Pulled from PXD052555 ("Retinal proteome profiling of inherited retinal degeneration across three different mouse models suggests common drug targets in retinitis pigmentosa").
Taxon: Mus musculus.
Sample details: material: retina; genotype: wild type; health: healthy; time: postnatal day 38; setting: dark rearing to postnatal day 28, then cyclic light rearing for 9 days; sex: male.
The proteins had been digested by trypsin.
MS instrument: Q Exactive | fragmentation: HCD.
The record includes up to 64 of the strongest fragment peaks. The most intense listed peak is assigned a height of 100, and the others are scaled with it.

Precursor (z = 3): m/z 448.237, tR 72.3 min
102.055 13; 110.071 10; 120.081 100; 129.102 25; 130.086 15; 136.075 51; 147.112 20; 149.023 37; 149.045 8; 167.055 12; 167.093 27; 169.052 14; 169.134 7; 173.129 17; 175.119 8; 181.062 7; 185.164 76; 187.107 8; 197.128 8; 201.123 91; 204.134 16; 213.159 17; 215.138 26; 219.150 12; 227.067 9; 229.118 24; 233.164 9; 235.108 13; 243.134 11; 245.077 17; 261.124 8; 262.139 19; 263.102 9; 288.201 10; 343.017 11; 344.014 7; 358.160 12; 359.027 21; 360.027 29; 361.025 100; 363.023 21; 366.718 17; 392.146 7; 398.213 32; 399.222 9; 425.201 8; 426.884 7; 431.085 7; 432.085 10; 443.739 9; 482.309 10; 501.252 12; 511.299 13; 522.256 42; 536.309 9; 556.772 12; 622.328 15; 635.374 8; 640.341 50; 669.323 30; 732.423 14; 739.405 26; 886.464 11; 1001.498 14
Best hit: VLEDFVEIH(+57.02)GK - 90%
PTMs: carbamidomethylation on H9 | Calculated monoisotopic mass: 1341.6929 Da | Explained intensity: 39% | Backbone bonds with an ion: 10 of 10 | Protein's organism: Mus musculus
Peak labels: imm E (102.055), imm H (110.071), imm F (120.081), y1-H2O (129.102), y1-NH3 (130.086), y1 (147.112), a2 (185.164), y2-NH3 (187.107), y2 (204.134), b2 (213.159), int(LED) (358.160), int(EDF) (392.146), y3 (398.213), y7++ (443.739), y8++ (501.252), y4 (511.299), y9-H2O++ (556.772), y10++ (622.328), y5 (640.341), y6 (739.405), y7 (886.464), y8 (1001.498)